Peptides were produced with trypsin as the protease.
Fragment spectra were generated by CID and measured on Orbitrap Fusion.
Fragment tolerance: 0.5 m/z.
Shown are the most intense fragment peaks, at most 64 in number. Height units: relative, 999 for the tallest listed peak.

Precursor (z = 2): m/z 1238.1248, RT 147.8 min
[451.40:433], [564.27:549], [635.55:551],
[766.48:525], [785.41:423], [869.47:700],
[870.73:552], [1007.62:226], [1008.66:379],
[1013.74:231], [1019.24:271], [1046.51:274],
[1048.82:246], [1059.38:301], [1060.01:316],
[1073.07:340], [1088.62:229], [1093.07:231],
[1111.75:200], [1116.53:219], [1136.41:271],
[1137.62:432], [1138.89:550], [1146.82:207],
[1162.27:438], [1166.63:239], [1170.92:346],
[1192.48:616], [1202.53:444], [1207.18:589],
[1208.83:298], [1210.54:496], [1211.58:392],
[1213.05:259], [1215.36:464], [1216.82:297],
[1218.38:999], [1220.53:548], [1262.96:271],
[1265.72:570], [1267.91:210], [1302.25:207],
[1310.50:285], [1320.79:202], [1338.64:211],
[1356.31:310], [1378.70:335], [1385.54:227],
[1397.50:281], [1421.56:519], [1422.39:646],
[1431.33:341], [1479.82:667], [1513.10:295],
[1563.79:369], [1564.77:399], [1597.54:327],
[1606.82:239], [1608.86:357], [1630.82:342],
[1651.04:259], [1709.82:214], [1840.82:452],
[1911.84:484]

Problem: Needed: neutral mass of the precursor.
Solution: Take the m/z, subtract 1.00728, multiply what remains by 2, and you get 2474.235 Da.

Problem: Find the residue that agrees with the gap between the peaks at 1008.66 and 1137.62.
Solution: gap=128.96; residue=glutamate (E); residue mass=129.04

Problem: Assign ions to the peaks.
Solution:
- 451.40: y1
- 564.27: y2
- 635.55: y3
- 766.48: y4
- 1008.66: y6
- 1137.62: y7
- 1210.54: b10
- 1211.58: b10 iso1
- 1265.72: y8
- 1338.64: b11
- 1378.70: y9
- 1479.82: y10
- 1608.86: y11
- 1709.82: b14
- 1840.82: b15
- 1911.84: b16

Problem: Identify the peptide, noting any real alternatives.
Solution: {"SDLEMQYETLQEELMALK(tmtpro)": "confident"}

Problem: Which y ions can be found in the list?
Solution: y1, y2, y3, y4, y6, y7, y8, y9, y10 and y11.

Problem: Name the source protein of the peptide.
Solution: Keratin, type I cytoskeletal 9 (KRT9, P35527), residues 272 to 289.

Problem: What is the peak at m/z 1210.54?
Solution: The ion observed at m/z 1210.54 is b10. It represents the first 10 residues (SDLEMQYETL), charge 1+.

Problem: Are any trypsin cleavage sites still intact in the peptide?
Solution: There are none.